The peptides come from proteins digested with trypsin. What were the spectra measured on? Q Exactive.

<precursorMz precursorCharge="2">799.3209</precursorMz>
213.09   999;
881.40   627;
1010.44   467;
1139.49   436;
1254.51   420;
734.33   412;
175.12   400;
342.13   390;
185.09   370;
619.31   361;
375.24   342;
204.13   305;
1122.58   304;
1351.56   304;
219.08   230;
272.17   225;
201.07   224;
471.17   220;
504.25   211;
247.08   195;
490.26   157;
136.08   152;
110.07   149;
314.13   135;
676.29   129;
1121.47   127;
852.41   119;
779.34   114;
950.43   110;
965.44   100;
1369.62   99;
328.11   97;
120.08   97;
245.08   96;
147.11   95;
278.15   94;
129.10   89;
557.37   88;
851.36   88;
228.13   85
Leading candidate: MDPDEEFDEDSLR
Confidence: 99%
PTMs: none | Elemental formula: C65H96N16O29S | Calculated mass: 1596.6250 Da | Mass error: +1.4 ppm | Cleavages seen: 10 of 12 | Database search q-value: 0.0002 | Observed mass: 1596.627 Da
Fragment assignments: Imm-F 120.08; y(1) 175.12; int(DP-28) 185.09; int(DP) 213.09; a(2) 219.08; int(DE) 245.08; b(2) 247.08; int(DPD) 328.11; int(PDE) 342.13; y(3) 375.24; int(PDEE) 471.17; y(4) 490.26; y(5) 619.31; y(11)^2 676.29; y(6) 734.33; y(7) 881.40; y(8) 1010.44; y(9)-18 1121.47; y(9) 1139.49; y(10) 1254.51; y(11) 1351.56